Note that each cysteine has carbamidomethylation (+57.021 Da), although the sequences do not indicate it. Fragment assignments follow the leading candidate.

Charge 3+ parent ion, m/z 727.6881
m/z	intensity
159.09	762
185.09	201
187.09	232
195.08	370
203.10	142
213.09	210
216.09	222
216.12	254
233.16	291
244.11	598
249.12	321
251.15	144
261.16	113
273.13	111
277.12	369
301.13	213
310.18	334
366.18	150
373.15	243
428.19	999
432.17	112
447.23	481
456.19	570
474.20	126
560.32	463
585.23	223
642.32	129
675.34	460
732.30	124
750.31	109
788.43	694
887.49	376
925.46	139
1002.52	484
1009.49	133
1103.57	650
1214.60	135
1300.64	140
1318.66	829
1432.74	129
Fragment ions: y(2) +YK = 310.18, y(3) +H = 447.23, y(4) +L = 560.32, y(5) +D = 675.34, y(6) +L = 788.43, y(7) +V = 887.49, y(8) +D = 1002.52, y(9) +T = 1103.57, y(11) +SQ = 1318.66, b(4) = 474.20, b(6) +EF = 750.31, y(10)-NH3 = 1214.60, y(11)-H2O = 1300.64, b(2)-H2O = 213.09, b(4)-H2O = 456.19, b(5)-H2O = 585.23, b(6)-H2O = 732.30, a(2) = 203.10, internal-FI-CO = 233.16, internal-GW = 244.11, internal-EF-CO = 249.12, internal-LH = 251.15, internal-FI = 261.16, internal-HY-CO = 273.13, internal-EF = 277.12, internal-HY = 301.13, internal-DLH = 366.18, internal-GWE = 373.15, internal-SQTD = 432.17, imm W = 159.09
Possible identities: {"ETGWEFISQTDVLDLHYK": "99%"}
PTMs: none | Chemical formula: C100H145N23O32 | Calculated monoisotopic mass: 2180.0426 Da | Cleavages seen: 11 of 17 | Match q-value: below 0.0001 | Protein match: Proteasome subunit beta (MEDL_25257, A0A8S3RX24) | Residues: 249-266 | Organism: Mytilus edulis | Observed mass: 2180.042 Da

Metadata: The sample under study is from Mytilus edulis. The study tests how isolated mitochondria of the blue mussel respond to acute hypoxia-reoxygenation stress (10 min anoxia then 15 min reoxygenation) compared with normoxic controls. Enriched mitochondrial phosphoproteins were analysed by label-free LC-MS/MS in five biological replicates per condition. Sample conditions: material: digestive gland mitochondria; extract: phosphoprotein enrichment; treatment: normoxic control. The digesting enzyme was trypsin. Which instrument? Q Exactive.